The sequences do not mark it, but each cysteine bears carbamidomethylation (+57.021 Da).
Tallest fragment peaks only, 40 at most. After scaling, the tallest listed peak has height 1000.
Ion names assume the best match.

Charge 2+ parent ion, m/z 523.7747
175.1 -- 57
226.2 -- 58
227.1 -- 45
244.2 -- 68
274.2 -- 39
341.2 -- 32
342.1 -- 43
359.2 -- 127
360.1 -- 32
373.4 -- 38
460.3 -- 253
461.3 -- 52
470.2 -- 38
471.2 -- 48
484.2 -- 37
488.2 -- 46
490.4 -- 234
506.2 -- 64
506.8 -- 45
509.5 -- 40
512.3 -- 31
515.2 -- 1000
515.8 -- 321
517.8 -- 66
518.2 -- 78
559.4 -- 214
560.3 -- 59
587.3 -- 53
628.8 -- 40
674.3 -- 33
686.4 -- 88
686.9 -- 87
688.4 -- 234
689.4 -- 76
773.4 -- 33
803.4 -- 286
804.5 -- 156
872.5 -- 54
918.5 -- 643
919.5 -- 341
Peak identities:
175.1,y(1)
226.2,b(2)-H2O
244.2,b(2)
274.2,y(2)
341.2,b(3)-H2O
342.1,b(3)-NH3
359.2,b(3)
360.1,b(3)+i
373.4,y(3)
460.3,y(4)
461.3,y(4)+i
470.2,b(4)-H2O
471.2,b(4)-NH3
488.2,b(4)
559.4,y(5)
560.3,y(5)+i
587.3,b(5)
674.3,b(6)
688.4,y(6)
689.4,y(6)+i
773.4,b(7)
803.4,y(7)
804.5,y(7)+i
872.5,b(8)
918.5,y(8)
919.5,y(8)+i
Sequences that fit:
1. KDDEVSVVR (0.99)
Modified residues: none; Precursor mass error: -5.3 ppm; Intensity explained: 59%; Bonds covered: 8 of 8; Source protein: KOW domain-containing protein (AB1Y20_018822, A0AB34JSG5); Protein's organism: Prymnesium parvum; Precursor neutral mass: 1045.535 Da

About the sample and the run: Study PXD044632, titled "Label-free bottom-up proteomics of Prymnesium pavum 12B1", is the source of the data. The biological source of the sample is Prymnesium parvum. Recorded for this sample: strain: 12B1; material: lyophilized cell pellet; extract: tryptic peptides (urea/SDS lysate). Cleaved with trypsin. MS/MS on Orbitrap Fusion, fragmentation by CID. The fragment scans are low resolution (about ±0.5 m/z).